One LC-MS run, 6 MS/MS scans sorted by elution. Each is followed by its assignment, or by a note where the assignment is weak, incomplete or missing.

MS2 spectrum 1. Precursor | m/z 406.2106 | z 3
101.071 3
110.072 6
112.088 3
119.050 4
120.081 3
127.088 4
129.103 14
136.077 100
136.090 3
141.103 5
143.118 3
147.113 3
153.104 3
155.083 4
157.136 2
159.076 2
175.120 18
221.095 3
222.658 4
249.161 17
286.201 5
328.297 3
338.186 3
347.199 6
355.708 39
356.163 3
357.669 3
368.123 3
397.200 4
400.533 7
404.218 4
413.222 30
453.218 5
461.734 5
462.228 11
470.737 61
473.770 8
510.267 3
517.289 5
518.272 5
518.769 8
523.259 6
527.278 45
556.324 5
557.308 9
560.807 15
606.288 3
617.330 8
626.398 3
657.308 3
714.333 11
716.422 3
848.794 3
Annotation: 136.077 -> Imm-Y; 470.737 -> y7^2+; 527.278 -> y8^2+; 355.708 -> y5^2+; 413.222 -> y6^2+; 175.120 -> y1; 249.161 -> a2; 462.228 -> y7-17^2+; 518.769 -> y8-17^2+; 400.533 -> parent-17^3+; 110.072 -> Imm-H; 347.199 -> y5-17^2+; 461.734 -> y7-18^2+; 556.324 -> y4-17; 518.272 -> y8-18^2+; 222.658 -> y3^2+; 404.218 -> y6-18^2+; 368.123 -> int DDH; 112.088 -> Imm-R-17
Peptide call: YLDDHELRR, highly likely, 95%
Modifications: none
Molecular formula: C52H81N17O17
Calculated mass: 1215.5996 Da
Error: +8.5 ppm

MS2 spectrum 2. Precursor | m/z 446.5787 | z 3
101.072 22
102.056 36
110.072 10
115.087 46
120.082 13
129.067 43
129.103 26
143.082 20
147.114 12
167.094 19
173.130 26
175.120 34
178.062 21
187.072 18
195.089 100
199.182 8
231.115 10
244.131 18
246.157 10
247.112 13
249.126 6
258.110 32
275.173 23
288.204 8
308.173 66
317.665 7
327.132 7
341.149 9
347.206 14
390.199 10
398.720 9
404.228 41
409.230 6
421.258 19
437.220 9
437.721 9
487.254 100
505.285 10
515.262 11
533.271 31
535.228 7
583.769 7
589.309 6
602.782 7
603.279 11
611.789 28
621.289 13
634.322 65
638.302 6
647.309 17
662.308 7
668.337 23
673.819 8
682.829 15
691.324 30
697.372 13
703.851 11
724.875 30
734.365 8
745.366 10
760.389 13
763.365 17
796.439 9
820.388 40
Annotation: no assignments
Peptide call: unknown
A peptide near this m/z would explain some peaks: AGEFPDGAK (2+, m/z 446.22): 129.067 -> b2; 147.114 -> y1; 258.110 -> b3; 275.173 -> y3; 390.199 -> y4; 487.254 -> y5; 634.322 -> y6; 763.365 -> y7; 820.388 -> y8

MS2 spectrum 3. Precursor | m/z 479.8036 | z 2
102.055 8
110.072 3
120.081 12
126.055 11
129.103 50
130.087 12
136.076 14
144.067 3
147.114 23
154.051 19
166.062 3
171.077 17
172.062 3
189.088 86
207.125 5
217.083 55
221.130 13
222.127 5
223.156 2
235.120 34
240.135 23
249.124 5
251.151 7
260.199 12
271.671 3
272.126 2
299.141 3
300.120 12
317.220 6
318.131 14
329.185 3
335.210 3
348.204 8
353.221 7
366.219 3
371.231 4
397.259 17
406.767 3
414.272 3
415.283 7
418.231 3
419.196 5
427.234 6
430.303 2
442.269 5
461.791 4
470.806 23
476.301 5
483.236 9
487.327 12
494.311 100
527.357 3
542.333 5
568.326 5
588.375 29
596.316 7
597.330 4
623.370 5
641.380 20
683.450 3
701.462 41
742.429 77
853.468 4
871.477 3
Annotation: 129.103 -> y1-18; 701.462 -> y7; 588.375 -> y6; 240.135 -> b2-18; 147.114 -> y1; 130.087 -> y1-17; 487.327 -> y5; 260.199 -> y2; 102.055 -> a1; 415.283 -> y8^2+; 353.221 -> b3-18; 317.220 -> y3; 371.231 -> b3; 406.767 -> y8-17^2+; 329.185 -> int TGLG; 683.450 -> y7-18; 430.303 -> y4
Peptide call: EKLTGLGIK, almost certain, 99%
Modifications: none
Molecular formula: C43H79N11O13
Calculated mass: 957.5859 Da
Error: +7.1 ppm
Likely interfering peptide: SETFPHLK (2+, m/z 479.76): 217.083 -> b2; 318.131 -> b3; 397.259 -> y3; 494.311 -> y4; 641.380 -> y5; 742.429 -> y6; 871.477 -> y7

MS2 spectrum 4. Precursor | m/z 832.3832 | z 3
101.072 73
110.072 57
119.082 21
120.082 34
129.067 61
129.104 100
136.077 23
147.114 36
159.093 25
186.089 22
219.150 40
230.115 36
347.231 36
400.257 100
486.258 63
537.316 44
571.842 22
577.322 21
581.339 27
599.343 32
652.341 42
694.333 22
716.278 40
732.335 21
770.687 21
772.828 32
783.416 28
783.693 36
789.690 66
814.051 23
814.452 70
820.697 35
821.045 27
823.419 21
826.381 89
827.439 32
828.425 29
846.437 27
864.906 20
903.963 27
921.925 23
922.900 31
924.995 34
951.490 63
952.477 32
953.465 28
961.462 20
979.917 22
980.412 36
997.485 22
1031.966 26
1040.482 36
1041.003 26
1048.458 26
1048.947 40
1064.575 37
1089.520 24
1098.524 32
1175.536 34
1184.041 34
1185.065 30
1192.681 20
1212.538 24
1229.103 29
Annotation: no assignments
Peptide call: unknown

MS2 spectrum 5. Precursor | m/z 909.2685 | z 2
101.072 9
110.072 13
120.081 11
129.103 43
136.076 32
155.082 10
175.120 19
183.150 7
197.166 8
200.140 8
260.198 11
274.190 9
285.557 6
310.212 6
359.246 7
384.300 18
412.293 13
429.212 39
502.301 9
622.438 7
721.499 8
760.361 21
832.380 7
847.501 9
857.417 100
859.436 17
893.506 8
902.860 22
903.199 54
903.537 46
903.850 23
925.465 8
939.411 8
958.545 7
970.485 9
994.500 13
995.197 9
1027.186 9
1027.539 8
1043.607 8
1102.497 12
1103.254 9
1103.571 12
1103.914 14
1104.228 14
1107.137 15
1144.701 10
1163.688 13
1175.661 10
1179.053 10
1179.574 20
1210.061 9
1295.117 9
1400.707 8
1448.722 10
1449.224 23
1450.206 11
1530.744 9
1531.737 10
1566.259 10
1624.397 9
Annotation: no assignments
Peptide call: no peptide assigned

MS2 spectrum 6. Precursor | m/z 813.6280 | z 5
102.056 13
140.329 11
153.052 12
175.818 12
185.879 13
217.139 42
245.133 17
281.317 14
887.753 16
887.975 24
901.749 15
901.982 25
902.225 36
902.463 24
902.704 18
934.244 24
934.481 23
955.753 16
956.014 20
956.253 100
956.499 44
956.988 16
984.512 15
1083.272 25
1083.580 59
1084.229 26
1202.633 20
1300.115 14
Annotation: no assignments
Peptide call: none found

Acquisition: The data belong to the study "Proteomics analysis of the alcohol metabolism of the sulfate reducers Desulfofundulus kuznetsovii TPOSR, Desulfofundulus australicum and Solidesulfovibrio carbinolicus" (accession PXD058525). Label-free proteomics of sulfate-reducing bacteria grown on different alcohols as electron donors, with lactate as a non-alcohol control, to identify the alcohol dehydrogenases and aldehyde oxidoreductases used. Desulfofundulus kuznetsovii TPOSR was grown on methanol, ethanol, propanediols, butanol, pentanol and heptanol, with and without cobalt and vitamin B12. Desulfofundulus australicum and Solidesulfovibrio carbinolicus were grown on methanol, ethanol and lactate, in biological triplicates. Mid-exponential cells pelleted, sonicated, reduced (DTT), urea-denatured, acrylamide-alkylated, protein aggregation capture on magnetic beads, on-bead trypsin digestion, C8 cleanup; label-free nLC-MS/MS on Orbitrap Exploris 480. The sample: material: cells; genotype: wild type; treatment: electron donor: ethanol; dose: 20 mM; medium: sulfate basal medium with cobalt and vitamin B12; time: mid-exponential phase. The enzyme used for digestion was trypsin. For these measurements the instrument was Orbitrap Exploris 480 and fragmentation was done by HCD.